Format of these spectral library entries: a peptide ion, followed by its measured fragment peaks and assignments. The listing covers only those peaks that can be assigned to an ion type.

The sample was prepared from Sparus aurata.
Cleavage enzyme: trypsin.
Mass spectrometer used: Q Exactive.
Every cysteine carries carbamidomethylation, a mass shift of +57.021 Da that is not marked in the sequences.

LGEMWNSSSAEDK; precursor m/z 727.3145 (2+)
1340.526[23%] y12; 1154.476[34%] y10; 1023.433[92%] y9
905.387[15%] b8; 837.355[97%] y8; 820.326[15%] y8-17
723.310[60%] y7; 636.278[29%] y6; 549.248[22%] y5
431.194[16%] b4; 391.179[15%] y3; 318.110[16%] internal GEM
300.154[100%] b3; 262.139[32%] y2; 171.112[85%] b2
159.091[31%] immonium W; 147.112[47%] y1; 130.086[33%] y1-17
129.102[67%] y1-18; 104.053[67%] immonium M; 102.055[66%] immonium E
Probability correct: 0.99